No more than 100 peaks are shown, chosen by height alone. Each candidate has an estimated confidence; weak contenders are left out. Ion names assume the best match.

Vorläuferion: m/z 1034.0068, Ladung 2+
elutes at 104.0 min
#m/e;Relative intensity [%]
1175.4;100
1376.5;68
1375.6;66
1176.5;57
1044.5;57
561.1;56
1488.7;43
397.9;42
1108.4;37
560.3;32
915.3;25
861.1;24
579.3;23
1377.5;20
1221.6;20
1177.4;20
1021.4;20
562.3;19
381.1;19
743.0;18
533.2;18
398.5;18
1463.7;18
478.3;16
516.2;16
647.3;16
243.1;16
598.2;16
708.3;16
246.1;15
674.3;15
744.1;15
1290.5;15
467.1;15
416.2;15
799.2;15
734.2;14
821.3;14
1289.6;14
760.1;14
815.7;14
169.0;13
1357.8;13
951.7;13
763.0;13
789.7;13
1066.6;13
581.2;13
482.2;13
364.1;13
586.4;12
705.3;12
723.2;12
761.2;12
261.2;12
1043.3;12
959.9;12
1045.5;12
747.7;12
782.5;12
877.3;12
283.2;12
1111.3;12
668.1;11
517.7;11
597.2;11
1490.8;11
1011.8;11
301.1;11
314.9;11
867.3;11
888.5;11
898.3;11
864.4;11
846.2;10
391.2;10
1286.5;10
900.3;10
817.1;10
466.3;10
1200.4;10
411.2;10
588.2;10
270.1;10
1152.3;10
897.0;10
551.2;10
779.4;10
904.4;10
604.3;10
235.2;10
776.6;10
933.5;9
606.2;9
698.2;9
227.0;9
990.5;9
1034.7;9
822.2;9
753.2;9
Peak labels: 246.1 y2; 560.3 y5; 915.3 y8; 1044.5 y9; 1175.4 y10; 588.2 y10++; 1375.6 y12; 1488.7 y13; 301.1 b3; 416.2 b4; 1152.3 b10; 169.0 b2-H2O; 397.9 b4-H2O; 561.1 b5-H2O; 1376.5 b12-H2O; 551.2 a5; 864.4 a8; 579.3 b5 or y10-H2O++; 562.3 b5-H2O M+1; 1045.5 y9 M+1; 1176.5 y10 M+1; 1377.5 b12-H2O M+1
Ranking: {"EGNDYISIMEQNLNSIVK": 0.99}
Elemental formula: C88H143N23O32S
Monoisotopic mass: 2065.9990 Da
Protein match: ABC transporter, substrate-binding protein (HMPREF0389_00054, D6GR50)
Position in protein: 315-332
Neutral mass: 2065.999 Da
Residues whose order the peaks leave open: E1-N3, S7-I8, Q11-L13, N14-I16, V17-K18

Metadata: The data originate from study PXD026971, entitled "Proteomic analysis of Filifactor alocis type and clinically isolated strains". Sample species: Filifactor alocis. Recorded for this sample: material: cells; medium: fastidious anaerobe agar; time: 3 days; extract: tryptic digest (PreOmics iST). Peptides were produced with trypsin as the protease. Peptides were fragmented with HCD and the spectra were recorded on Orbitrap Fusion. Fragment masses are of low resolution, good to about 0.5 m/z.